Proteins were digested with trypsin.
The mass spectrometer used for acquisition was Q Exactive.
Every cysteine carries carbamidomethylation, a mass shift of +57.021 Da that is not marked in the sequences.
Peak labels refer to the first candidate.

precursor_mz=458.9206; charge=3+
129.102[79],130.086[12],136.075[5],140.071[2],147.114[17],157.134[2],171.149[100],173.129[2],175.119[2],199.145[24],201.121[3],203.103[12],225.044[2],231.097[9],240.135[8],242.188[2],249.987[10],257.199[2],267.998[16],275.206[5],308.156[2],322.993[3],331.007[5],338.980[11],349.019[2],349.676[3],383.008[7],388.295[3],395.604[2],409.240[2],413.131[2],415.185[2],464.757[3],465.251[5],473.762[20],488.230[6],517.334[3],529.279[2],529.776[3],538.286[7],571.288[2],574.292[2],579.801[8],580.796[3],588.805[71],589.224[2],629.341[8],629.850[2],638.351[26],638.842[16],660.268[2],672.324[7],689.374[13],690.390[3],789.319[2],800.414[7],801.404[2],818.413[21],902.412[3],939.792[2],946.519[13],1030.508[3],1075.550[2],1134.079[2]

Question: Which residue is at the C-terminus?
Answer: Lysine, symbol K.

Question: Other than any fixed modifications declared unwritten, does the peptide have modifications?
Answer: None.

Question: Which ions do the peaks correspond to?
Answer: y1 +K = 147.11 | y2 +K = 275.21 | y3 +L = 388.30 | y4 +E = 517.33 | y6 +GD = 689.37 | y7 +E = 818.41 | y8 +K = 946.52 | y8++ = 473.76 | y9 +E = 1075.55 | y9++ = 538.29 | y10++ +T = 588.81 | y11++ +V = 638.35 | b2 +VV = 199.15 | y1-H2O = 129.10 | y1-NH3 = 130.09 | y2-H2O = 257.20 | y7-H2O = 800.41 | y7-NH3 = 801.40 | y8-H2O++ = 464.76 | y8-NH3++ = 465.25 | y9-H2O++ = 529.28 | y9-NH3++ = 529.78 | y10-H2O++ = 579.80 | y11-H2O++ = 629.34 | a2 = 171.15 | VT-CO internal = 173.13 | VT internal = 201.12 | TE-CO internal = 203.10 | TE internal = 231.10 | LK internal = 242.19

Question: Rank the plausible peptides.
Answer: VVTEKEGDELKK (99%)

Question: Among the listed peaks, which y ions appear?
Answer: y1, y2, y3, y4, y6, y7, y8, y9, y10 and y11.